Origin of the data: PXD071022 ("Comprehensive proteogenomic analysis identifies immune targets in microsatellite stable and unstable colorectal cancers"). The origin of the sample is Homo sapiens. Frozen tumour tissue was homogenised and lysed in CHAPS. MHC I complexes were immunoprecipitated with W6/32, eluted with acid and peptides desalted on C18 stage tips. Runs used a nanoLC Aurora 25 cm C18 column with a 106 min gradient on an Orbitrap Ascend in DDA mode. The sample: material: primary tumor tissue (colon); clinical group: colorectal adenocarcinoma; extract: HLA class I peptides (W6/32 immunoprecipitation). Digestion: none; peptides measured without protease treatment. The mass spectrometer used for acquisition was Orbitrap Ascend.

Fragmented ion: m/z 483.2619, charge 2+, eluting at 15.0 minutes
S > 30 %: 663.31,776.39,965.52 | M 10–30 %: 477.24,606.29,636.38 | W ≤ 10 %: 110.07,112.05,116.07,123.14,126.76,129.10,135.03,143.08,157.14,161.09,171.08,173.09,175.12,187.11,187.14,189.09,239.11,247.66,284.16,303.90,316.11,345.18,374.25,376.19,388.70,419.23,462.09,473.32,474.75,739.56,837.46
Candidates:
1. GASNYVAKR: 99%
Formula: C41H68N14O13 | Precursor error: +0.2 ppm | Explained intensity: 55% | Cleavages seen: 6 of 8 | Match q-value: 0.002 | Protein: Eukaryotic elongation factor 2 kinase (EEF2K, O00418) | Protein positions: 163-171 | Taxon: Homo sapiens | Neutral mass: 964.509 Da | Order taken from the database: G1-A2, S3-N4
Marked peaks:
| m/z | ion |
|---|---|
| 175.12 | y1 |
| 374.25 | y3 |
| 419.23 | y7(2+) |
| 473.32 | y4 |
| 474.75 | precursor-NH3(2+) |
| 636.38 | y5 |
| 663.31 | b7 |
| 837.46 | y7 |
| 965.52 | precursor |